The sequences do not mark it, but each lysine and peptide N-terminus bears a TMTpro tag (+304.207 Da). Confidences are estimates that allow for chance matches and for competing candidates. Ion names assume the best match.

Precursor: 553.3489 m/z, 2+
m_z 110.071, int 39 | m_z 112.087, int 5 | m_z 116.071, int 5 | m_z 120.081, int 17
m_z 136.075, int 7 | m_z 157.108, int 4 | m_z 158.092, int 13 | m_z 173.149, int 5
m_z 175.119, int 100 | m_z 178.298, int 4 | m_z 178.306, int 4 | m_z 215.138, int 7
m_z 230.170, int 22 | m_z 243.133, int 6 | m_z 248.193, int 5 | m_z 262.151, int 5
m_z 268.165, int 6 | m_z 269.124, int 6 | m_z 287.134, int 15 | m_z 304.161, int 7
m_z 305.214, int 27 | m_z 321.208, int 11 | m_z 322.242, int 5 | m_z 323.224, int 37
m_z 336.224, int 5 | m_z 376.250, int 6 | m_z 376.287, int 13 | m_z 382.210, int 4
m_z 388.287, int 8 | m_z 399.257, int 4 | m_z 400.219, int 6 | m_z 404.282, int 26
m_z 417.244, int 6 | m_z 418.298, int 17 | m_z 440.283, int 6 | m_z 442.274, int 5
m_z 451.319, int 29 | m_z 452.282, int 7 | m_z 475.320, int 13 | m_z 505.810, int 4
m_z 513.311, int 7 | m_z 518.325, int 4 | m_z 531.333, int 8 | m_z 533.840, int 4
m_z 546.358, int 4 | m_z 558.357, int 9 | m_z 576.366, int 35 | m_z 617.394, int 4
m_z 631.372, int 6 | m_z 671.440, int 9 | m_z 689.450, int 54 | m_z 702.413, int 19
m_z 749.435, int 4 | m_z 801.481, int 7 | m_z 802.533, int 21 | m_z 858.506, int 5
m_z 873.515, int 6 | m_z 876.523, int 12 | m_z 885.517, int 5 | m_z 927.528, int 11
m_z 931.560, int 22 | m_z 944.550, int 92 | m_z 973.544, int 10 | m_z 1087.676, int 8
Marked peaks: 175.12: y1 | 304.16: y2 | 417.24: y3 | 631.37: y5 | 702.41: y6 | 404.28: b1 | 475.32: b2 | 576.37: b3 | 689.45: b4 | 802.53: b5 | 157.11: y1-H2O | 158.09: y1-NH3 | 287.13: y2-NH3 | 400.22: y3-NH3 | 558.36: b3-H2O | 671.44: b4-H2O | 376.29: a1 | 215.14: int TL | 243.13: int LE | 399.26: int ATLL | 112.09: immonium R-NH3 | 305.21: tag ion
Best candidate: VATLLER
Estimated probability: 99%
Calculated monoisotopic mass: 1104.6827 Da; Backbone bonds with an ion: 6 of 6; Observed mass: 1104.683 Da; Residues the ladder does not order: none

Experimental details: The biological source of the sample is Mus musculus. Sample conditions: strain: C57BL/6J; genotype: wild type; mixed in run: ages 6, 15, 24 and 30 months. Protease for the digest: trypsin. Spectrometer: Orbitrap Fusion Lumos.